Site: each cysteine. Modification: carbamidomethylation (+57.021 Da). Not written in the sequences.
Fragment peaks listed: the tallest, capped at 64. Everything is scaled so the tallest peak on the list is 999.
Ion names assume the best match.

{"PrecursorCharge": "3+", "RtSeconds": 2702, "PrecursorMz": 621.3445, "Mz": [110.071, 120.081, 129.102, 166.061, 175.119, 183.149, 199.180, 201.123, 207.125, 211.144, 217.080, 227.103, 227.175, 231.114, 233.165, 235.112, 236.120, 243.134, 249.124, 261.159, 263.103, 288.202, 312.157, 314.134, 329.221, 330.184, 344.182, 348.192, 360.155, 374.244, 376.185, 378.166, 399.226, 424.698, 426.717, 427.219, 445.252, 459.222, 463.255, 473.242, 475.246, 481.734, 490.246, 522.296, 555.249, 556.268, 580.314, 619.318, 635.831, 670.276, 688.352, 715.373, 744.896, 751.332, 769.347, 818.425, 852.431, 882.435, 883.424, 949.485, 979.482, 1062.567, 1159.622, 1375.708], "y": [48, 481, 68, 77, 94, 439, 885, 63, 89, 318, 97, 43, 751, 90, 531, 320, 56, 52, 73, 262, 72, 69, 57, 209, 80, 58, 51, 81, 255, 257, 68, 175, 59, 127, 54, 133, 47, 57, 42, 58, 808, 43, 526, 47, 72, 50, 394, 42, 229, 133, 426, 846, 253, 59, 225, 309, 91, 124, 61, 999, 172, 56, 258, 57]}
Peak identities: y1 175.119; y2 288.202; y6 715.373; y7 852.431; y7++ 426.717; y8 949.485; y8++ 475.246; y9 1062.567; y10 1159.622; y10++ 580.314; y12++ 688.352; y13++ 744.896; y14++ 818.425; b2 227.175; b3 374.244; y11-H2O++ 635.831; a2 199.180; int. PI-CO 183.149; int. IS 201.123; int. PI 211.144; int. SE 217.080; int. EP 227.103; int. LF-CO 233.165; int. EL 243.134; int. LF 261.159; int. SEP 314.134; int. FIS 348.192; int. ISEP 427.219; int. PIPH 445.252; immonium H 110.071; immonium F 120.081
Putative IDs: {"LLFISEPIPHPSNELR": "confident"}
Mods: none
Calculated mass: 1861.0098 Da
Mass error: +1.0 ppm
Intensity explained: 73%
Bonds covered: 10 of 15
Neutral mass: 1861.012 Da
Residues whose order the peaks leave open: S5-E6, P11-E14

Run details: The sample: run type: standard. Fragmentation type: HCD. Sample: chemically synthesised peptides.